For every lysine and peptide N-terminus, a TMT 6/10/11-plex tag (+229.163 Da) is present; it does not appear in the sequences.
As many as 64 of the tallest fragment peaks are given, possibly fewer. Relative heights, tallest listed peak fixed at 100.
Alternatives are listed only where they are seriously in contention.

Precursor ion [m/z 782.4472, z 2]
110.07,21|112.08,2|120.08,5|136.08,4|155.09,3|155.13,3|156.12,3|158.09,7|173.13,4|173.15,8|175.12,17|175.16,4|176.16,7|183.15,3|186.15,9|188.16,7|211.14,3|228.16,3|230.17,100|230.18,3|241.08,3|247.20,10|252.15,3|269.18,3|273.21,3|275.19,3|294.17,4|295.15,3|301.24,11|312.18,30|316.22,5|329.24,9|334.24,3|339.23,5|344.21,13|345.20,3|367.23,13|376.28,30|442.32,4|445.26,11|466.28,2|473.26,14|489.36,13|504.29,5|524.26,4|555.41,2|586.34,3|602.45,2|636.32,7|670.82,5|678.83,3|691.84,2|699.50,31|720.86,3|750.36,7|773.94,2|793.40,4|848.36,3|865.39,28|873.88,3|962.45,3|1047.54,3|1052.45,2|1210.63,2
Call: NEYNDPILK
Certainty: 0.99
Chemical formula: C65[13C]8H116N14[15N]2O21 | Error: +5.7 ppm | Backbone bonds with an ion: 8 of 8 | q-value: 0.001 | Source protein: Eukaryotic translation initiation factor 3 subunit K (KIW84_040699, A0A9D4XAY7) | Protein's organism: Pisum sativum | Order taken from the database: none
Fragment matches: immonium Y = 136.08, intact tag = 230.17, a1 = 316.22, b1 = 344.21, y1 = 376.28, a2 = 445.26, b2 = 473.26, y2 = 489.36, y3 = 602.45, b3 = 636.32, y4 = 699.50, b4 = 750.36, p-NH3^2+ = 773.94, b5-NH3 = 848.36, b5 = 865.39, b6 = 962.45

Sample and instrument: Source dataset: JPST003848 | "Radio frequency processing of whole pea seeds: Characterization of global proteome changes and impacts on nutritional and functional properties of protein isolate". The origin of the sample is Lathyrus oleraceus subsp. oleraceus. Sample conditions: material: seed protein isolate. The digestion used trypsin. Run on Q Exactive, fragmented with HCD.